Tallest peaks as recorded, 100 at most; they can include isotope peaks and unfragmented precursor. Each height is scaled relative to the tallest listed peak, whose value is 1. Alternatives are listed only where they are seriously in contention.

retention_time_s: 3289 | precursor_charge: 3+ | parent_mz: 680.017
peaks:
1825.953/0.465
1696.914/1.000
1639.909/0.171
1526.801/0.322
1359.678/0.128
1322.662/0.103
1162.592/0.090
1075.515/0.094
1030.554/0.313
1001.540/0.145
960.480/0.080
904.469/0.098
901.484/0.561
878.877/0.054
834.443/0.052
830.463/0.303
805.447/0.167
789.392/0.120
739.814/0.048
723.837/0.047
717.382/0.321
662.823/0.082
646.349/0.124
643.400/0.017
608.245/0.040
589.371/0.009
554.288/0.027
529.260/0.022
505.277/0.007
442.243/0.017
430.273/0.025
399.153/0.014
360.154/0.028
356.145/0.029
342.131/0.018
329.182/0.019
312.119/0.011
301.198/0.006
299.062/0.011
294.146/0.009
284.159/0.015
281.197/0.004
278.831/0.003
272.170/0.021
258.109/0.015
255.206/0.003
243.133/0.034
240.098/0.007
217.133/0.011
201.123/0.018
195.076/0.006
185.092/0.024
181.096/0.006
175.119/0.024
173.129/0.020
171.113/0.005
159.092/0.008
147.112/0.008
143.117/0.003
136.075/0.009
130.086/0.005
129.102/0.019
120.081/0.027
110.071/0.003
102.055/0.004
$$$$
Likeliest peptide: DPEGLALRPELGAAC(cam)ELAR [good, 90%]
PTMs: carbamidomethylation on C15
Chemical formula: C86H144N26O29S
Share of listed intensity explained: 42%
Cleavages seen: 6 of 18
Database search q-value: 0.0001
Observed mass: 2037.029 Da
Residues whose order the peaks leave open: D1-P2, A6-E10, L11-A18
Interpreted peaks:
Imm-E 102.06
int. GL-CO 143.12
int. GL 171.11
y1+ 175.12
a2+ 185.09
b2-H2O+ 195.08
int. EL 243.13
b3+ 342.13
b4+ 399.15
b8-H2O+ 834.44
y17-H2O++ 904.47
y9+ 960.48
y14+ 1526.80
y15+ 1639.91
y16+ 1696.91
y17+ 1825.95

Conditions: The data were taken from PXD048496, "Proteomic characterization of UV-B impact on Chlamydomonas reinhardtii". The sample was obtained from Chlamydomonas reinhardtii. Sample details: material: cells, membrane-enriched pellet; treatment: control (UV-B blocked); time: 16 h; medium: High Salt Medium. Digestion was done with trypsin. Mass spectrometer: Q Exactive HF.